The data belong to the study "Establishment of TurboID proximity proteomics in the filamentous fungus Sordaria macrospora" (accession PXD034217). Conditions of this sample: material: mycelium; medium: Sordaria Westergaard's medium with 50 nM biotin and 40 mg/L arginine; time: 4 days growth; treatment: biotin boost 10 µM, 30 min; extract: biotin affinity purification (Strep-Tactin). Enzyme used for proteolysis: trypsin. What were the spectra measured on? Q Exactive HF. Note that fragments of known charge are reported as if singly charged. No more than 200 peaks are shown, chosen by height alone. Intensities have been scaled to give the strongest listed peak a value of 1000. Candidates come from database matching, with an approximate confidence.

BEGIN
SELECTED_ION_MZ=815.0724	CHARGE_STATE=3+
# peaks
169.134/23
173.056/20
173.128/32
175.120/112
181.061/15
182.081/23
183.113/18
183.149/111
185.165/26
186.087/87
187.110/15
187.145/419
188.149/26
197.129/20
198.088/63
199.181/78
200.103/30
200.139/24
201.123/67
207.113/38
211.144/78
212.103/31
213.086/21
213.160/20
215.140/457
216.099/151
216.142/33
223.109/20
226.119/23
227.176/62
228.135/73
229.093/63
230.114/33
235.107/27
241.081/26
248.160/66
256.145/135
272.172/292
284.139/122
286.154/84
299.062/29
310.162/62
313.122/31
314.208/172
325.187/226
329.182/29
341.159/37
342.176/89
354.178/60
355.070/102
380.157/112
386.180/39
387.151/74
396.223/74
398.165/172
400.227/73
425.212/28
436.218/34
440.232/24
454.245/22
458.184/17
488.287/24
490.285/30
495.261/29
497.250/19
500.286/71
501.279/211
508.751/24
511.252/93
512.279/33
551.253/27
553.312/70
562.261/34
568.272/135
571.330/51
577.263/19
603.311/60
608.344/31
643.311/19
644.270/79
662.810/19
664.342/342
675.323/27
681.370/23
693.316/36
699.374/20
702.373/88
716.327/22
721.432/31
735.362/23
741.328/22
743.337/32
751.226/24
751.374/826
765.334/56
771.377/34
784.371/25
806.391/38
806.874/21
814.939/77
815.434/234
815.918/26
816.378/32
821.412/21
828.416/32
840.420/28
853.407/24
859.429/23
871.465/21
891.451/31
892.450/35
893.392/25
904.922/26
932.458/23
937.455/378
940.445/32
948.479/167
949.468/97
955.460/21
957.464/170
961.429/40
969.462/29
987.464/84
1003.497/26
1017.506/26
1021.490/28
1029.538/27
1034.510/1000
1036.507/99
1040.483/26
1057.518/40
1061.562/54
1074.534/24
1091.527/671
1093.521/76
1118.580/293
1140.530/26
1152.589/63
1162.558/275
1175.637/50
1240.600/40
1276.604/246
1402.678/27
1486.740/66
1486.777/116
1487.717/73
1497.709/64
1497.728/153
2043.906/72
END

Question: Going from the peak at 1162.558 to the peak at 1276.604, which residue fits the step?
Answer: Observed 114.046, residue mass 114.043, matched to asparagine (N).

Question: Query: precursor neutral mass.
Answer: Taking the proton mass 1.00728 off the m/z and then multiplying by 3 gives 2442.195 Da.

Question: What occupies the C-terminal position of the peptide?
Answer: Arginine, symbol R.

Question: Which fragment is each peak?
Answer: y1 = 175.120 | int. PL-CO = 183.149 | int. IV-CO = 185.165 | int. NA = 186.087 | a2 = 187.145 | a2 isotope = 188.149 | b2-H2O = 197.129 | int. AQ = 200.103 | int. LN-CO = 200.139 | int. PL = 211.144 | int. TQ-H2O = 212.103 | int. IV = 213.160 | b2 = 215.140 | b2 isotope = 216.142 | int. QP = 226.119 | int. LN = 228.135 | int. TQ = 230.114 | int. PW-CO = 256.145 | y2 = 272.172 | int. PW = 284.139 | int. VW = 286.154 | b3 = 314.208 | int. PLN = 325.187 | int. GPW = 341.159 | int. WAQ = 386.180 | int. QEE = 387.151 | int. PLNA = 396.223 | y3 = 400.227 | b4 = 500.286 | y4 = 501.279 | y8-H2O++ = 508.751 | b5-H2O = 553.312 | b5 = 571.330 | y5 = 664.342 | b6-H2O = 681.370 | b6 = 699.374 | y13-NH3++ = 735.362 | y6 = 751.374 | b7 = 828.416 | y7 = 937.455 | b8-NH3 = 940.445 | b8 = 957.464 | y8 = 1034.510 | b9-H2O = 1036.507 | y9 = 1091.527 | y10 = 1162.558 | y11 = 1276.604 | y13 = 1486.740

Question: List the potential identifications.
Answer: TIVWAQEEPLNAGPWSYTQPR (confidence 0.99)

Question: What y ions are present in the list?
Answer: y1, y2, y3, y4, y5, y6, y7, y8, y9, y10, y11 and y13.